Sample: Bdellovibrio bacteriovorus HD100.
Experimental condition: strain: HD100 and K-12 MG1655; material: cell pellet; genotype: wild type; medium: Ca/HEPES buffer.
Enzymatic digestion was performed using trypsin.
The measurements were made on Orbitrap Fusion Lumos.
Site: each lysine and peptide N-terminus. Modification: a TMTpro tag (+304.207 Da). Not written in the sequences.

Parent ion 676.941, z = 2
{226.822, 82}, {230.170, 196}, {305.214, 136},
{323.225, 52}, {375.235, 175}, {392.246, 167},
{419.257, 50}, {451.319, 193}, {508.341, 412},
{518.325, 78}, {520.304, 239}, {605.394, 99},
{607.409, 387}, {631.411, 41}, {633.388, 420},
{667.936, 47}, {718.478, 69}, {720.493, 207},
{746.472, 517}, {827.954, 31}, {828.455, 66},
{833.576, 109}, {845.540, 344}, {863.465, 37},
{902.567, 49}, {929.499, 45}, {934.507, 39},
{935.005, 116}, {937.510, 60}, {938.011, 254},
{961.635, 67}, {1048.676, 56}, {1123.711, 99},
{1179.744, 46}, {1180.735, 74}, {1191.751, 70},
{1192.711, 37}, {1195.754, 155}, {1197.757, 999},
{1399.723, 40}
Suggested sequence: SQLIVGK
Probability: 99%
Modifications: only the fixed ones; Elemental formula: C49[13C]14H111N11[15N]4O16; Calculated mass: 1351.8684 Da; Explained intensity: 54%; Cleavages seen: 6 of 6; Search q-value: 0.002; Protein: SH3b domain-containing protein (Bd0886, Q6MPG8); Residues whose order the peaks leave open: none
Fragment annotation:
whole tag: 305.214
b1: 392.246
y1: 451.319
y2: 508.341
b2: 520.304
a3: 605.394
y3: 607.409
b3: 633.388
p-H2O++: 667.936
a4: 718.478
y4: 720.493
b4: 746.472
y5: 833.576
b5: 845.540
b6: 902.567
y6: 961.635